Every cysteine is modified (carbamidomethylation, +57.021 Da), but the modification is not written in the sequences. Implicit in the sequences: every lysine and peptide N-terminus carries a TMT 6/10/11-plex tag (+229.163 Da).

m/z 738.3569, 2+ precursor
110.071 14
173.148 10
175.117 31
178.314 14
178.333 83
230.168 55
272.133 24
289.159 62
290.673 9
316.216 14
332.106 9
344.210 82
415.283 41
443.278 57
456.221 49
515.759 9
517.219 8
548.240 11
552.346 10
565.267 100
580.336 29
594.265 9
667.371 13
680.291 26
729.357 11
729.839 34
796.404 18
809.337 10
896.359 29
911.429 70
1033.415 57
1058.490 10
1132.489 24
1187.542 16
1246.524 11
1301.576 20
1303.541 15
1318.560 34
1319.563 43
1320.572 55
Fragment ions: imm. H = 110.071, y1 = 175.117, whole tag = 230.168, y2-NH3 = 272.133, y2 = 289.159, a1 = 316.216, internal SED = 332.106, b1 = 344.210, a2 = 415.283, b2 = 443.278, b6++ = 456.221, y8++ = 517.219, y4-NH3 = 548.240, a3 = 552.346, y4 = 565.267, b3 = 580.336, b8++ = 594.265, b4 = 667.371, y5 = 680.291, p-H2O++ = 729.357, p-NH3++ = 729.839, b5 = 796.404, y6 = 809.337, y7 = 896.359, b6 = 911.429, y8 = 1033.415, b7 = 1058.490, y9 = 1132.489, b8 = 1187.542, b9 = 1301.576
Best hit: NVHSEDFENR
Reliability: high, 99%
Mods: only the fixed ones
Calculated mass: 1474.7004 Da
Precursor error: -0.8 ppm
Explained intensity: 77%
Bonds covered: 9 of 9
Protein match: Activity-dependent neuroprotector homeobox protein (ADNP, Q9H2P0)
Position in protein: 95-104
Neutral mass: 1474.699 Da

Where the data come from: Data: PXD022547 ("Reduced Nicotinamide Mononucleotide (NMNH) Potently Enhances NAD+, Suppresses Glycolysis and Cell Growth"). The sample was prepared from Homo sapiens. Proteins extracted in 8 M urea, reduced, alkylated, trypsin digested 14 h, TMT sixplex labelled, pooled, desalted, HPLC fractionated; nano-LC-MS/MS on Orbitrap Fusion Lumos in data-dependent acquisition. Conditions of this sample: material: cultured cells. Enzyme used for proteolysis: trypsin. For these measurements the instrument was Orbitrap Fusion Lumos and fragmentation was done by HCD.